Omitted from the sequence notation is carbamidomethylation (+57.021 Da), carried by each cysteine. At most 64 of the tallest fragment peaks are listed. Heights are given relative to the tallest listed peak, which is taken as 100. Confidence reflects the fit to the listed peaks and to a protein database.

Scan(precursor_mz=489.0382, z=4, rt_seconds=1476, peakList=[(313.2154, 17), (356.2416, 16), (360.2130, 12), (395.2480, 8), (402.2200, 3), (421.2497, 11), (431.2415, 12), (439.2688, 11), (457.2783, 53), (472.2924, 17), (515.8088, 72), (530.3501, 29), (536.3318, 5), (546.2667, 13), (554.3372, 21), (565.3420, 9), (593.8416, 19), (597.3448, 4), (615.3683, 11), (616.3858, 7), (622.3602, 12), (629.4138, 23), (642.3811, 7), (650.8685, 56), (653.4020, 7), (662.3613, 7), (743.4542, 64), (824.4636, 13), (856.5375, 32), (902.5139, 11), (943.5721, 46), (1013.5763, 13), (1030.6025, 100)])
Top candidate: GGLKTPVGGGVSSLNVNLRK, 99%
Mods: none; Calculated mass: 1952.1167 Da; Precursor mass error: +3.6 ppm; Bonds covered: 12 of 19; Order not fixed by the main ion series: G1-T5, N17-K20
Fragment annotation:
530.3501	y4
629.4138	y5
743.4542	y6
856.5375	y7
943.5721	y8
472.2924	y8++
1030.6025	y9
515.8088	y9++
565.3420	y10++
593.8416	y11++
622.3602	y12++
650.8685	y13++
457.2783	b5
554.3372	b6
653.4020	b7
824.4636	b10
1013.5763	y9-NH3
439.2688	b5-H2O

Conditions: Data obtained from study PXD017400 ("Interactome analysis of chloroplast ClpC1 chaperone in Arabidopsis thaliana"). Species sampled: Arabidopsis thaliana. Experimental condition: material: rosette leaf, StrepTactin affinity eluate. Proteins were digested with trypsin. Acquired on Q Exactive.